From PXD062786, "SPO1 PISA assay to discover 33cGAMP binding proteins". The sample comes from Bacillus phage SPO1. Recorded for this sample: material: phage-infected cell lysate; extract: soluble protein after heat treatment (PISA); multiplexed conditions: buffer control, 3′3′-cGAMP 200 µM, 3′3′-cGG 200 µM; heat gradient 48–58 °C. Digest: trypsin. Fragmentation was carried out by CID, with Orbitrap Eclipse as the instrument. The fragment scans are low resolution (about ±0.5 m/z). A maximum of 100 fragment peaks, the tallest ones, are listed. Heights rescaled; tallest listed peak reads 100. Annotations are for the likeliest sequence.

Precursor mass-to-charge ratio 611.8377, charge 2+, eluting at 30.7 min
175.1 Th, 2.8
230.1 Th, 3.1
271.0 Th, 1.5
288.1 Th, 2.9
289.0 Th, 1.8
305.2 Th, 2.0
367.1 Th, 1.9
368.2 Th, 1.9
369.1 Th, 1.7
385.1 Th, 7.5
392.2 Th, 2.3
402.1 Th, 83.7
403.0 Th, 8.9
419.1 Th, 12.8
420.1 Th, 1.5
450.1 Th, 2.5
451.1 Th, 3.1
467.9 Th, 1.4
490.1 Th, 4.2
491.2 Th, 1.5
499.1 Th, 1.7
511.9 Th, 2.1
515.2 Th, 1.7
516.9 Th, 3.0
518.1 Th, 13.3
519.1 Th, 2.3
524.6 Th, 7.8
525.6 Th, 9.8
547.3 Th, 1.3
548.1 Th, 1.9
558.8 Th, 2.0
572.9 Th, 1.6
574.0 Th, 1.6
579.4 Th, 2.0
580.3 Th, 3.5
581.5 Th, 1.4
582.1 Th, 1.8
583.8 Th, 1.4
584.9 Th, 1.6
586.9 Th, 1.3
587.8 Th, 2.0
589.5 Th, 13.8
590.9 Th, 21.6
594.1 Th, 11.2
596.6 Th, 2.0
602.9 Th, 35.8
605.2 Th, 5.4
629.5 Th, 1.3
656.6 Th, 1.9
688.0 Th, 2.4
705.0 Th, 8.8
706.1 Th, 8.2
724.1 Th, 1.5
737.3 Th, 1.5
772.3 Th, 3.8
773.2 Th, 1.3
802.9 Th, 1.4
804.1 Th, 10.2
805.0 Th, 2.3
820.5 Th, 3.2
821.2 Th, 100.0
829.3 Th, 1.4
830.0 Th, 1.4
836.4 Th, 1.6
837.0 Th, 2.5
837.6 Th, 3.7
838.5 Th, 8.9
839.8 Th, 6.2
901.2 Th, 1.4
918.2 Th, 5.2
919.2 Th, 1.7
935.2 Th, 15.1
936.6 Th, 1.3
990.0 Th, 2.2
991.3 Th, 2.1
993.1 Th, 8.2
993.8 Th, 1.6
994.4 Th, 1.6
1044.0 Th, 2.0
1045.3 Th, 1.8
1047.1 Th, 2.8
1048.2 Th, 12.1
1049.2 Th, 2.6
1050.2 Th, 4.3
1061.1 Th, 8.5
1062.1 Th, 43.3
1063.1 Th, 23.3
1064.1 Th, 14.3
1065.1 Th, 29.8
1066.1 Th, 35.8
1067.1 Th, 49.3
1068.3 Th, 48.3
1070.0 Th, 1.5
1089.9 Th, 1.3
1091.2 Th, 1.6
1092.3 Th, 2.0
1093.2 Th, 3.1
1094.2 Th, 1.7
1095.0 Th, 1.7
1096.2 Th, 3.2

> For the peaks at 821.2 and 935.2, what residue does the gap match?
The difference is 114.0, which corresponds to asparagine (N), residue mass 114.0.

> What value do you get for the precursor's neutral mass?
First m/z − 1.00728, then × 2: 1221.661 Da.

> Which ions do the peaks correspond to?
y_1 +R at 175.1, y_2 +L at 288.1, y_3 +N at 402.1, y_4 +D at 516.9, y_6 +ST at 705.0, y_7 +V at 804.1, b_1 +[+304.2071]-N at 419.1, b_2 +V at 518.1, b_3 +S at 605.2, b_5 +TD at 821.2, b_6 +N at 935.2, b_7 +L at 1048.2, y_3-17 at 385.1, b_6-17 at 918.2, a_2 at 490.1, prec-18^2 at 602.9, y_3 M+1 at 403.0, b_1 M+1 at 420.1, b_2 M+1 at 519.1, y_7 M+1 at 805.0, b_6-17 M+1 at 919.2, b_7 M+1 at 1049.2

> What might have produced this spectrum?
[+304.2071]-NVSTDNLR (confidence 99%)

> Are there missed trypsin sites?
It has none.

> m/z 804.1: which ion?
The ion observed at m/z 804.1 is y_7. It represents the last 7 residues (VSTDNLR), charge 1+.